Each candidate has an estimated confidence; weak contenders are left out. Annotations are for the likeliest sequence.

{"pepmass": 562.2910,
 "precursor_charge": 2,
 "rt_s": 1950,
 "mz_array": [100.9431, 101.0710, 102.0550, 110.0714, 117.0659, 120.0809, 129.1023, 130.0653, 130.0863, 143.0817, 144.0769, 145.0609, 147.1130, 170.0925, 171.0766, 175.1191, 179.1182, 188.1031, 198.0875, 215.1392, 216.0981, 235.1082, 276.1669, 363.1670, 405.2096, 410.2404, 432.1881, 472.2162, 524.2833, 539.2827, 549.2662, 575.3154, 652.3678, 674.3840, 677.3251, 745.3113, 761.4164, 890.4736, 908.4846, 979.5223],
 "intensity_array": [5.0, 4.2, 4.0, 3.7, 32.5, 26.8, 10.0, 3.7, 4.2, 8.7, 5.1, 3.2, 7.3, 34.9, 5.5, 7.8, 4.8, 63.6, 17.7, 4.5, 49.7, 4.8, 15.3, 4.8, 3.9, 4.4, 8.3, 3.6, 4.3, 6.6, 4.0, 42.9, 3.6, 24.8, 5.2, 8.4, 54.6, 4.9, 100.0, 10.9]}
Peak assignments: 175.1191 -> y(1) +R, 276.1669 -> y(2) +T, 405.2096 -> y(3) +E, 575.3154 -> y(5) +GL, 674.3840 -> y(6) +V, 761.4164 -> y(7) +S, 908.4846 -> y(8) +F, 979.5223 -> y(9) +A, 145.0609 -> b(1) +[+57.0215]-S, 216.0981 -> b(2) +A, 363.1670 -> b(3) +F, 549.2662 -> b(5) +SV, 890.4736 -> y(8)-H2O, 198.0875 -> b(2)-H2O, 432.1881 -> b(4)-H2O, 117.0659 -> a(1), 188.1031 -> a(2), 235.1082 -> int(FS), 102.0550 -> imm. E, 120.0809 -> imm. F
Suggested sequence: [+57.0215]-SAFSVGLETR (confidence 80%); or something else (confidence 20%)
Neutral mass: 1122.567 Da

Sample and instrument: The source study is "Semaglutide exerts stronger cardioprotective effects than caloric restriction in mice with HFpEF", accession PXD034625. The sample is from Mus musculus. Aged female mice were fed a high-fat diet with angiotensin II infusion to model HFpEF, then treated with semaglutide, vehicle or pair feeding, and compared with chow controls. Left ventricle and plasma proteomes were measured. Recorded for this sample: material: blood plasma. Cleaved with trypsin. The fragments were produced by HCD.